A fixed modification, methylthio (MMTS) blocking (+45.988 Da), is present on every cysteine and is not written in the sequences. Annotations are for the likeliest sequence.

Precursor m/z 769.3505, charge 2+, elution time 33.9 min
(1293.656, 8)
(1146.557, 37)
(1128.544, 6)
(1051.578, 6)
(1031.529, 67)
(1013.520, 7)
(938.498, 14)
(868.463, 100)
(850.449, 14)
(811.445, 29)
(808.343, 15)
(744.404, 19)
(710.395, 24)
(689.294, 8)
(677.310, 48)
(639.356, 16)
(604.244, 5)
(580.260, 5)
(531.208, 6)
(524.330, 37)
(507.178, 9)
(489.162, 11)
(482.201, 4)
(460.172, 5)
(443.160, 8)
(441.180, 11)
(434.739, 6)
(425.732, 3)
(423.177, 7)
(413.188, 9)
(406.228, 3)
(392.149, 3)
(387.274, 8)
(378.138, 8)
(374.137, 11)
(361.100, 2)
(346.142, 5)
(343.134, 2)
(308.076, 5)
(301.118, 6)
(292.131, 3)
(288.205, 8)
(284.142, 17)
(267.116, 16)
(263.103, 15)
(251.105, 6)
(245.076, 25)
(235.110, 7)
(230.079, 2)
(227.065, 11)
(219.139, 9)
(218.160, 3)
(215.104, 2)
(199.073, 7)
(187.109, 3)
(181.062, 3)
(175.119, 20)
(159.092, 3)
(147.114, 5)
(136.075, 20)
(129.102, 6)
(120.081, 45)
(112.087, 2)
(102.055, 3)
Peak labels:
- a1, 102.055
- R-NH3 immonium, 112.087
- F immonium, 120.081
- Y immonium, 136.075
- y1, 175.119
- b2-H2O, 227.065
- int(DF-CO), 235.110
- b2, 245.076
- int(DF), 263.103
- y2, 288.205
- b3-H2O, 374.137
- y3, 387.274
- b3, 392.149
- y7++, 406.228
- y8-H2O++, 425.732
- y8++, 434.739
- b4-H2O, 489.162
- b4, 507.178
- y4, 524.330
- y5, 639.356
- y6, 710.395
- y7, 811.445
- y8-H2O, 850.449
- y8, 868.463
- y9-H2O, 1013.520
- y9, 1031.529
- y10-H2O, 1128.544
- y10, 1146.557
Proposed peptides: {"EDFDYGTADHVIR": "99%"}
Precursor mass error: +1.3 ppm
Stretches of unproven order: E1-D2

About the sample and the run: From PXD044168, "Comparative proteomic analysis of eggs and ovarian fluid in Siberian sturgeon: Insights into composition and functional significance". The material is from Acipenser baerii. Comparative proteomic study of eggs and ovarian fluid collected from the same five hormonally stimulated Siberian sturgeon females in the spawning season. The aim was to characterise the protein composition of both materials and identify differentially abundant proteins and their functions. Digestion protease: trypsin. MS/MS acquired on Orbitrap Exploris 480.